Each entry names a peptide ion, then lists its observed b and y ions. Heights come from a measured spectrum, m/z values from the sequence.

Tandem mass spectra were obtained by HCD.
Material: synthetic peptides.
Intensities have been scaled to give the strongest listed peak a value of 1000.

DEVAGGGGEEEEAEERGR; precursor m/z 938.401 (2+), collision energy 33
1) 175.119,40 = y1
2) 232.140,90 = y2
3) 245.077,290 = b2
4) 344.145,160 = b3
5) 388.242,120 = y3
6) 415.182,40 = b4
7) 517.284,130 = y4
8) 552.749,70 = y9(2+)
9) 617.271,20 = y10(2+)
10) 643.268,10 = b8
11) 645.781,30 = y11(2+)
12) 674.292,60 = y12(2+)
13) 702.803,50 = y13(2+)
14) 717.364,80 = y6
15) 731.314,120 = y14(2+)
16) 766.832,160 = y15(2+)
17) 772.311,40 = b9
18) 816.366,330 = y16(2+)
19) 846.406,60 = y7
20) 880.888,1000 = y17(2+)
21) 901.353,20 = b10
22) 975.449,60 = y8
23) 1030.396,20 = b11
24) 1104.492,30 = y9
25) 1159.439,10 = b12
26) 1461.620,30 = y14

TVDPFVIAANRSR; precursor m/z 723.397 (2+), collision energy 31
1) 175.119,60 = y1
2) 201.123,20 = b2
3) 262.151,20 = y2
4) 316.150,20 = b3
5) 565.825,1000 = y10(2+)
6) 603.332,10 = y5
7) 623.339,60 = y11(2+)
8) 659.340,10 = b6
9) 674.369,20 = y6
10) 787.453,30 = y7
11) 1130.643,10 = y10

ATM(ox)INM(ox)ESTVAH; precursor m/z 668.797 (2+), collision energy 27
1) 156.077,580 = y1
2) 173.092,130 = b2
3) 227.114,420 = y2
4) 320.127,740 = b3
5) 326.182,140 = y3
6) 427.230,160 = y4
7) 433.212,160 = b4
8) 452.695,70 = y8(2+)
9) 509.237,50 = y9(2+)
10) 514.262,280 = y5
11) 547.254,60 = b5
12) 582.755,640 = y10(2+)
13) 633.279,220 = y11(2+)
14) 643.305,280 = y6
15) 694.290,60 = b6
16) 790.340,280 = y7
17) 823.332,50 = b7
18) 904.383,1000 = y8
19) 910.365,10 = b8
20) 1011.412,20 = b9
21) 1017.467,590 = y9
22) 1110.481,10 = b10
23) 1164.502,110 = y10

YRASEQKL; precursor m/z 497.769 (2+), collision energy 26
1) 132.102,50 = y1
2) 260.197,180 = y2
3) 304.145,10 = b5(2+)
4) 320.172,50 = b2
5) 368.175,20 = b6(2+)
6) 388.255,100 = y3
7) 391.209,30 = b3
8) 416.238,10 = y7(2+)
9) 432.222,170 = b7(2+)
10) 478.241,60 = b4
11) 607.283,500 = b5
12) 675.367,30 = y6
13) 735.342,1000 = b6
14) 863.437,120 = b7

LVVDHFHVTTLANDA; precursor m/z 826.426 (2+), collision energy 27
1) 205.082,100 = y2
2) 213.160,250 = b2
3) 319.125,300 = y3
4) 390.162,200 = y4
5) 427.255,100 = b4
6) 474.259,100 = b8(2+)
7) 524.782,100 = b9(2+)
8) 575.306,550 = b10(2+)
9) 631.848,300 = b11(2+)
10) 667.367,750 = b12(2+)
11) 711.382,150 = b6
12) 724.388,250 = b13(2+)
13) 781.902,1000 = b14(2+)
14) 804.410,200 = y8
15) 848.441,300 = b7
16) 947.510,450 = b8
17) 1048.557,250 = b9
18) 1149.605,100 = b10
19) 1262.689,200 = b11
20) 1333.726,150 = b12

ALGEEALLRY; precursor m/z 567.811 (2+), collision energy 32
1) 182.081,10 = y1
2) 185.128,210 = b2
3) 242.150,80 = b3
4) 338.182,90 = y2
5) 371.193,20 = b4
6) 451.266,120 = y3
7) 500.235,30 = b5
8) 564.350,150 = y4
9) 571.272,10 = b6
10) 635.388,280 = y5
11) 764.430,340 = y6
12) 893.473,100 = y7
13) 950.494,1000 = y8
14) 1063.578,20 = y9

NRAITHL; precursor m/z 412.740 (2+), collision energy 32
1) 132.102,40 = y1
2) 269.161,240 = y2
3) 271.151,70 = b2
4) 278.664,30 = b5(2+)
5) 342.188,100 = b3
6) 347.193,230 = b6(2+)
7) 370.208,40 = y3
8) 455.272,220 = b4
9) 554.330,30 = y5
10) 556.320,1000 = b5
11) 693.379,130 = b6

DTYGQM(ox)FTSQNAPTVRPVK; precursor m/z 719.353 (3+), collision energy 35
1) 147.113,270 = y1
2) 217.082,230 = b2
3) 246.181,20 = y2
4) 343.234,110 = y3
5) 380.145,20 = b3
6) 398.756,270 = y7(2+)
7) 434.274,40 = y8(2+)
8) 437.167,30 = b4
9) 499.335,130 = y4
10) 555.325,20 = y10(2+)
11) 565.225,20 = b5
12) 598.404,70 = y5
13) 598.841,60 = y11(2+)
14) 699.451,130 = y6
15) 722.899,70 = y13(2+)
16) 796.504,1000 = y7
17) 867.541,160 = y8
18) 888.957,100 = y16(2+)
19) 970.488,30 = y17(2+)
20) 981.584,170 = y9
21) 1109.643,50 = y10
22) 1196.675,80 = y11
23) 1297.722,50 = y12

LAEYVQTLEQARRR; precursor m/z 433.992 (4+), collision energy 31
1) 175.119,300 = y1
2) 185.128,310 = b2
3) 310.186,30 = y7(3+)
4) 314.171,250 = b3
5) 331.220,20 = y2
6) 343.712,130 = y5(2+)
7) 343.869,20 = y8(3+)
8) 408.233,280 = y6(2+)
9) 419.578,30 = y10(3+)
10) 464.775,370 = y7(2+)
11) 473.932,20 = y11(3+)
12) 477.234,140 = b4
13) 515.299,1000 = y8(2+)
14) 520.283,10 = b13(3+)
15) 540.625,10 = y13(3+)
16) 576.303,50 = b5
17) 579.329,870 = y9(2+)
18) 628.863,460 = y10(2+)
19) 710.394,280 = y11(2+)
20) 774.916,30 = y12(2+)

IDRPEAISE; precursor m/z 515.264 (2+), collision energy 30
1) 148.060,410 = y1
2) 229.118,10 = b2
3) 235.092,1000 = y2
4) 341.680,60 = b6(2+)
5) 348.177,20 = y3
6) 385.219,70 = b3
7) 398.222,40 = b7(2+)
8) 401.209,20 = y7(2+)
9) 441.738,90 = b8(2+)
10) 611.315,80 = b5
11) 682.352,520 = b6
12) 795.436,750 = b7
13) 801.410,40 = y7
14) 882.468,180 = b8
15) 916.437,30 = y8

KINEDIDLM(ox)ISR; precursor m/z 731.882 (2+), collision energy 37
1) 175.119,1000 = y1
2) 242.186,615 = b2
3) 262.151,615 = y2
4) 356.229,231 = b3
5) 375.235,538 = y3
6) 485.272,154 = b4
7) 522.270,308 = y4
8) 600.299,385 = b5
9) 635.354,1000 = y5
10) 713.383,154 = b6
11) 750.381,615 = y6
12) 828.410,308 = b7
13) 863.466,538 = y7
14) 941.494,77 = b8
15) 978.492,462 = y8
16) 1107.535,231 = y9
17) 1221.578,769 = y10
18) 1334.662,231 = y11

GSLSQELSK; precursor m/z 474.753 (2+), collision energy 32
1) 145.061,100 = b2
2) 147.113,70 = y1
3) 234.145,200 = y2
4) 258.145,20 = b3
5) 345.177,10 = b4
6) 346.185,10 = y6(2+)
7) 347.229,120 = y3
8) 402.727,50 = y7(2+)
9) 476.271,130 = y4
10) 604.330,170 = y5
11) 691.362,1000 = y6
12) 804.446,210 = y7

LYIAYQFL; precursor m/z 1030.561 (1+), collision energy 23
1) 132.102,40 = y1
2) 277.155,160 = b2
3) 279.170,30 = y2
4) 390.239,200 = b3
5) 407.229,270 = y3
6) 461.276,490 = b4
7) 570.292,300 = y4
8) 624.339,600 = b5
9) 641.329,230 = y5
10) 752.398,1000 = b6
11) 754.413,160 = y6
12) 899.466,930 = b7

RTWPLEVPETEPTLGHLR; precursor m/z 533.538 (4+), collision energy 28
1) 175.119,30 = y1
2) 213.135,20 = y3(2+)
3) 241.645,20 = y4(2+)
4) 258.156,30 = b2
5) 271.148,160 = b4(2+)
6) 288.203,20 = y2
7) 298.187,20 = y5(2+)
8) 327.690,40 = b5(2+)
9) 392.211,110 = b6(2+)
10) 397.238,120 = y7(2+)
11) 417.223,710 = y11(3+)
12) 425.262,30 = y3
13) 441.745,20 = b7(2+)
14) 444.235,160 = b3
15) 450.245,30 = y12(3+)
16) 482.283,160 = y4
17) 512.283,70 = y9(2+)
18) 576.804,40 = y10(2+)
19) 595.367,60 = y5
20) 625.330,1000 = y11(2+)
21) 654.372,210 = b5
22) 674.865,70 = y12(2+)
23) 696.415,30 = y6
24) 783.415,940 = b6
25) 793.468,440 = y7
26) 882.483,280 = b7
27) 922.510,70 = y8
28) 1023.558,180 = y9
29) 1152.601,40 = y10